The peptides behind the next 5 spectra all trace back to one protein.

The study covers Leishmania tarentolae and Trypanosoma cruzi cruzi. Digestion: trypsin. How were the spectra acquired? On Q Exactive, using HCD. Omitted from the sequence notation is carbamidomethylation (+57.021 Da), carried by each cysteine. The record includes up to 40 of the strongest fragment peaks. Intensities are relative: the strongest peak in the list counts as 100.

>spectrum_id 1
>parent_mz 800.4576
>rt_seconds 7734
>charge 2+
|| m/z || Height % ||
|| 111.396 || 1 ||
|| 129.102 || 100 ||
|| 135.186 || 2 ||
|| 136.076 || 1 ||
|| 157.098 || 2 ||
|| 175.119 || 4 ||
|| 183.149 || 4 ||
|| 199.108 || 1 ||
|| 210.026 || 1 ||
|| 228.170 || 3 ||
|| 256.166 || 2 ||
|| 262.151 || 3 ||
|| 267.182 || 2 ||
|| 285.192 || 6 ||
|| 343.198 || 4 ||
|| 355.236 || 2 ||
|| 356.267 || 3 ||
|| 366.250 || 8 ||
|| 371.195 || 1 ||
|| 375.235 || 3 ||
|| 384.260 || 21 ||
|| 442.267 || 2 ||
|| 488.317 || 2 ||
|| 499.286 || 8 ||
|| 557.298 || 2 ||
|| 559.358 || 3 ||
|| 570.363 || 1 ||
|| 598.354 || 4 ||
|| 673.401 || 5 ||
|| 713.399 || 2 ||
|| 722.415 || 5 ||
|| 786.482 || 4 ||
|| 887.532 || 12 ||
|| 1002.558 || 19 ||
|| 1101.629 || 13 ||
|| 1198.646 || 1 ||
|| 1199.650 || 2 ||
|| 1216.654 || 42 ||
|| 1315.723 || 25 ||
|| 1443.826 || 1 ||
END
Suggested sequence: GVKVDVDTLNALLSR
Certainty: 99%
Explained peaks:
129.102 a2
157.098 b2
175.119 y1
228.170 VK internal
262.151 y2
267.182 b3-H2O
285.192 b3
343.198 KVD internal
356.267 a4
366.250 b4-H2O
375.235 y3
384.260 b4
442.267 VKVD internal
488.317 y4
499.286 b5
559.358 y5
570.363 a6
598.354 b6
673.401 y6
713.399 b14++
722.415 y13++
786.482 y7
887.532 y8
1002.558 y9
1101.629 y10
1198.646 y11-H2O
1199.650 y11-H2O isotope
1216.654 y11
1315.723 y12
1443.826 y13

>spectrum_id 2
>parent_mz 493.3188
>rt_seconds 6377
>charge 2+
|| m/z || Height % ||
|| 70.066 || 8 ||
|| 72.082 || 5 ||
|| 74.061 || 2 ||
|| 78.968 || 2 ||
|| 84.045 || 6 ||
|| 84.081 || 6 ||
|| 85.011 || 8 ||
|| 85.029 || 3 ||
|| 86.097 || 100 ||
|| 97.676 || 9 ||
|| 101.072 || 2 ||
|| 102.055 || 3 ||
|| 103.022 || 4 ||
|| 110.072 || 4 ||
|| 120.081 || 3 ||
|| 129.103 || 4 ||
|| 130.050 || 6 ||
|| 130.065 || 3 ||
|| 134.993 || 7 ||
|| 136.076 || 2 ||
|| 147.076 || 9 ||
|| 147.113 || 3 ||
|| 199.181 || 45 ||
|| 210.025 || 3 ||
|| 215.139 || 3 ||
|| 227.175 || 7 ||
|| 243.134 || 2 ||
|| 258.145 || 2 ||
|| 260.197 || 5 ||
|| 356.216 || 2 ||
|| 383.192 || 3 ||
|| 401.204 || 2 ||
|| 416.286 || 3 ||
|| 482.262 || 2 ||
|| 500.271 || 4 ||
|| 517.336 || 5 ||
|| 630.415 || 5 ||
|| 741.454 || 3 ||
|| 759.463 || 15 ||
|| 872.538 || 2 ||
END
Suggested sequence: LIEITGVLK
Certainty: 99%
Explained peaks:
72.082 Imm-V
74.061 Imm-T
84.045 Imm-E-H2O
84.081 Imm-K-NH3
86.097 Imm-L/I
102.055 Imm-E
129.103 y1-H2O
147.113 y1
199.181 a2
215.139 IT internal
227.175 b2
243.134 IE internal
258.145 TGV internal
260.197 y2
356.216 b3
401.204 EITG internal
416.286 y4
517.336 y5
630.415 y6
741.454 y7-H2O
759.463 y7
872.538 y8

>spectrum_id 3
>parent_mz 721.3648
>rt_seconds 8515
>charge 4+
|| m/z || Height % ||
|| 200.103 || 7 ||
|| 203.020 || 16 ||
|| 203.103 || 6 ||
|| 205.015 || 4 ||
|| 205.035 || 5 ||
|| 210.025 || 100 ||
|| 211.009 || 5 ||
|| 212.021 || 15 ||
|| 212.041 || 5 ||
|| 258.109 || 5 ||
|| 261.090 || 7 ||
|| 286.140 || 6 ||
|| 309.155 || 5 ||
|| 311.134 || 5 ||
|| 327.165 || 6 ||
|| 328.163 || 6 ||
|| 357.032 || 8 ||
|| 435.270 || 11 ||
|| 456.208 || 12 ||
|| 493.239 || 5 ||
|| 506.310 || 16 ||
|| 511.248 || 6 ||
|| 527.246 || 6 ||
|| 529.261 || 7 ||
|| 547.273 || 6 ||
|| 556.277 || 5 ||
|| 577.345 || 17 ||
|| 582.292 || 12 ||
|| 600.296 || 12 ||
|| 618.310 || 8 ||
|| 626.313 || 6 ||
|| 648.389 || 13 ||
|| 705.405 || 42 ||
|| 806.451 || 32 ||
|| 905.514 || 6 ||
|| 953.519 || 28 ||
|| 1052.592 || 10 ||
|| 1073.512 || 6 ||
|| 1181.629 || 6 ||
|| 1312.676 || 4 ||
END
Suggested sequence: TTTGSVAPTQEVAQQAMEVFTGAAAFLR
Certainty: 99%
Explained peaks:
200.103 AQ internal
203.103 b2
258.109 QE internal
261.090 ME internal
286.140 b3-H2O
309.155 PTQ-H2O internal
327.165 PTQ internal
328.163 AQQ internal
435.270 y3
456.208 PTQE internal
506.310 y4
529.261 b6-H2O
547.273 b6
577.345 y5
600.296 b7-H2O
618.310 b7
626.313 PTQEVA internal
648.389 y6
705.405 y7
806.451 y8
953.519 y9
1052.592 y10
1073.512 b11
1181.629 y11
1312.676 y12

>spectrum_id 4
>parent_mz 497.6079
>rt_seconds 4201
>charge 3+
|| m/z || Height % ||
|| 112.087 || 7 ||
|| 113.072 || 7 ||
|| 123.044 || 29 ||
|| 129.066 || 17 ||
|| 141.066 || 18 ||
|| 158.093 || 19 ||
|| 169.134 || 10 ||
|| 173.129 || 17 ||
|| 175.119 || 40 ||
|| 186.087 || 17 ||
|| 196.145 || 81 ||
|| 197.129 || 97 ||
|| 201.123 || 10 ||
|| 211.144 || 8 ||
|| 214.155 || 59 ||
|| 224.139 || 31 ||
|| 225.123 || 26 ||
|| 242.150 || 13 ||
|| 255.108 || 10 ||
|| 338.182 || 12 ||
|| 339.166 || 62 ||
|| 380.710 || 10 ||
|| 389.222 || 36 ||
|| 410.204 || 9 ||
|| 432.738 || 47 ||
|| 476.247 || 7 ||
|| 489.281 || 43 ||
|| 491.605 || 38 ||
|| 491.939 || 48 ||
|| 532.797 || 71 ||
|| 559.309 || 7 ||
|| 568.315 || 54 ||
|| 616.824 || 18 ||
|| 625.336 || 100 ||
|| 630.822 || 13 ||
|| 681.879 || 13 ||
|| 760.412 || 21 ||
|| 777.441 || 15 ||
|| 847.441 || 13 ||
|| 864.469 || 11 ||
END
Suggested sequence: QLNASLSPSVYRR
Certainty: 99%
Explained peaks:
112.087 Imm-R-NH3
158.093 y1-NH3
173.129 SL-CO internal
175.119 y1
186.087 NA internal
201.123 SL internal
214.155 a2
224.139 b2-H2O
225.123 b2-NH3
242.150 b2
338.182 b3-H2O
339.166 b3-NH3
380.710 y6-NH3++
389.222 y6++
410.204 b4-NH3
432.738 y7++
489.281 y8++
491.605 p-H2O+++
491.939 p-H2O+++ isotope
532.797 y9++
559.309 y10-H2O++
568.315 y10++
616.824 y11-NH3++
625.336 y11++
681.879 y12++
760.412 y6-NH3
777.441 y6
847.441 y7-NH3
864.469 y7

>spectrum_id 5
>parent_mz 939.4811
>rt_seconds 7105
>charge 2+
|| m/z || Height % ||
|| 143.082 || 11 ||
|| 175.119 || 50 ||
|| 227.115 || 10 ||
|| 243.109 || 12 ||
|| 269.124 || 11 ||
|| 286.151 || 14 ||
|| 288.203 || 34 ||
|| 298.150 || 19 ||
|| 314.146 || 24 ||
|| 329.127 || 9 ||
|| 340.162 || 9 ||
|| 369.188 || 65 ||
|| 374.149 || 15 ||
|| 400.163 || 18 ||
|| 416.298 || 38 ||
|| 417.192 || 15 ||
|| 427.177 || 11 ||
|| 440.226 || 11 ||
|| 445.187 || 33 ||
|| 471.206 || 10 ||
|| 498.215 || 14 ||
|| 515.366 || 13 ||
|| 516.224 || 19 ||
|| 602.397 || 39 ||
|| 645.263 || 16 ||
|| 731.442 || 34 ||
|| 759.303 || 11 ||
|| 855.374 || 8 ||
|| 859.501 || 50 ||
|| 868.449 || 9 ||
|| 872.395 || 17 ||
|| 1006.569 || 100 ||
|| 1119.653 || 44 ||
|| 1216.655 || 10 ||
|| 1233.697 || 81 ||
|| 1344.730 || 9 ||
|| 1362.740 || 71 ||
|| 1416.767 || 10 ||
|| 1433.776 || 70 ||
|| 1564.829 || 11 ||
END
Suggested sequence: AAGGGMAENLFQESVKLR
Certainty: 99%
Explained peaks:
143.082 b2
175.119 y1
243.109 AGGG internal
286.151 a5
288.203 y2
314.146 b5
416.298 y3
417.192 a6
427.177 b6-H2O
445.187 b6
498.215 b7-H2O
515.366 y4
516.224 b7
602.397 y5
645.263 b8
731.442 y6
759.303 b9
855.374 b10-NH3
859.501 y7
868.449 y16++
872.395 b10
1006.569 y8
1119.653 y9
1233.697 y10
1344.730 y11-H2O
1362.740 y11
1433.776 y12
1564.829 y13

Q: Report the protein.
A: Uncharacterized protein (LtaPh_1504100, A0A640KC04, Leishmania tarentolae).

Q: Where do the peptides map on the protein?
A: GVKVDVDTLNALLSR (94-108), QLNASLSPSVYRR (201-213), LIEITGVLK (478-486), TTTGSVAPTQEVAQQAMEVFTGAAAFLR (494-521), AAGGGMAENLFQESVKLR (646-663).

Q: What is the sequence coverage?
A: 83 of 686 residues covered (12%).